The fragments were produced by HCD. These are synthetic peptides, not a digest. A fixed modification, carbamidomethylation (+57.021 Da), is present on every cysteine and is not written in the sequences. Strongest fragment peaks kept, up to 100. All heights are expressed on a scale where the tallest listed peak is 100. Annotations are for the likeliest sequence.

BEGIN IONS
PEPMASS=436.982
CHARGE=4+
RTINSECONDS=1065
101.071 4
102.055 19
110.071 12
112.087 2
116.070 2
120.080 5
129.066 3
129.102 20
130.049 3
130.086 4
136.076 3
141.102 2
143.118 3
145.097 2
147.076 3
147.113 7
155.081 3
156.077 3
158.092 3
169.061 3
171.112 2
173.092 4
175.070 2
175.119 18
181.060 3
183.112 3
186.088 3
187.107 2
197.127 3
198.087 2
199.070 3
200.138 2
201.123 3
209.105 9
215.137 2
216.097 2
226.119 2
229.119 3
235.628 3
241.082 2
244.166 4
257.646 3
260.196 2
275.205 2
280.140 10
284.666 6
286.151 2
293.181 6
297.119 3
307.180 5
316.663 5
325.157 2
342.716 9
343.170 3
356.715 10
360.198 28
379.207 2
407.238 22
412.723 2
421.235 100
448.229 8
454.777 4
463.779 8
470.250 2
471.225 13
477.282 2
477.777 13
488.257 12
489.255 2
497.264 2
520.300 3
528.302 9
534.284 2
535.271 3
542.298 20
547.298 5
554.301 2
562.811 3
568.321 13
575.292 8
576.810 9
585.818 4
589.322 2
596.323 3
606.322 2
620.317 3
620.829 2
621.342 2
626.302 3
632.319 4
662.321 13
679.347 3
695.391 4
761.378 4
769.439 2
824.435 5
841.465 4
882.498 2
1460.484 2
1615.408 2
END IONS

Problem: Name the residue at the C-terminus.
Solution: Arginine [R].

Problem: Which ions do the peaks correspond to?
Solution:
175.119 y1
360.198 y3
488.257 y4
575.292 y5
662.321 y6
257.646 b4++
307.180 b5++
356.715 b6++
841.465 b7
421.235 b7++
477.777 b8++
542.298 b9++
585.818 b10++
158.092 y1-NH3
286.151 y2-NH3
343.170 y3-NH3
470.250 y4-H2O
596.323 b5-NH3
695.391 b6-NH3
824.435 b7-NH3
412.723 b7-NH3++
576.810 b10-H2O++
147.076 internal-SS-CO
175.070 internal-SS
186.088 internal-QG
187.107 internal-SV
198.087 internal-SQ-H2O
201.123 internal-VE-CO
216.097 internal-SQ
229.119 internal-VE
101.071 imm. Q
102.055 imm. E
112.087 imm. R-NH3

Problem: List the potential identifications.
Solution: RRNSVVEIESSQGQR
Estimated probability: 99%
Competing matches: none found

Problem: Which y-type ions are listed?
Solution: y1, y3, y4, y5 and y6.

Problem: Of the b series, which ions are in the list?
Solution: b4, b5, b6, b7, b8, b9 and b10.

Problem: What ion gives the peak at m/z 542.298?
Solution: m/z 542.298, ion b9++, the first 9 residues (RRNSVVEIE), charge 2+.

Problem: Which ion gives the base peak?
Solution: m/z 421.235 is assigned as b7++, that is, the first 7 residues (RRNSVVE), charge 2+.